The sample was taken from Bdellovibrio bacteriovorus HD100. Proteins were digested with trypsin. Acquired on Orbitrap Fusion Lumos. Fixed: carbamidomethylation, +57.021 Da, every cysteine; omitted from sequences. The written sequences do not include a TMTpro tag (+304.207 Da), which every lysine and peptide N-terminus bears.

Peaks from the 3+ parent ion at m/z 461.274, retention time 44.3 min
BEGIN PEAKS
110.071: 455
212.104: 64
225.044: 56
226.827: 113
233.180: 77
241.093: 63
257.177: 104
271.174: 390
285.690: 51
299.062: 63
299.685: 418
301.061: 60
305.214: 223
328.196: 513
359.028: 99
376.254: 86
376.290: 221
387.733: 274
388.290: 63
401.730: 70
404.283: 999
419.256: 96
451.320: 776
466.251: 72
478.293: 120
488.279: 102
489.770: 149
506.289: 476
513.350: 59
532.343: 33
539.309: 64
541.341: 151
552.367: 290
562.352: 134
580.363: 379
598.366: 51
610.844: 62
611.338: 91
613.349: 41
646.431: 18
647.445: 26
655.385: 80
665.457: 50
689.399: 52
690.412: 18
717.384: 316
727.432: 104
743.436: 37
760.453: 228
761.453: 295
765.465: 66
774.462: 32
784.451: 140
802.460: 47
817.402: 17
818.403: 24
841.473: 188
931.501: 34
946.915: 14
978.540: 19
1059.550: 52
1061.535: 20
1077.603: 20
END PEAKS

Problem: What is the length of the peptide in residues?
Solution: Length: 7 residues.

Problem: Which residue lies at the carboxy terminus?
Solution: The residue is lysine (K).

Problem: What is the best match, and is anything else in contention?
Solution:
1. VHGGFEK	near certain

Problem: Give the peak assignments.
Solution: 110.071 (imm H); 271.174 (b(2)^2+); 299.685 (b(3)^2+); 305.214 (cleaved tag); 328.196 (b(4)^2+); 376.290 (a(1)); 401.730 (b(5)^2+); 404.283 (b(1)); 451.320 (y(1)); 466.251 (b(6)^2+); 489.770 (y(6)^2+); 513.350 (a(2)); 541.341 (b(2)); 562.352 (y(2)-H2O); 580.363 (y(2)); 598.366 (b(3)); 655.385 (b(4)); 727.432 (y(3)); 774.462 (a(5)); 784.451 (y(4)); 802.460 (b(5)); 841.473 (y(5)); 931.501 (b(6)); 978.540 (y(6))

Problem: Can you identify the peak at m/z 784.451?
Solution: Ion: y(4). m/z: 784.451. Corresponds to the last 4 residues (GFEK), charge 1+.

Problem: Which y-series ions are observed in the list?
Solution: y1, y2, y3, y4, y5 and y6.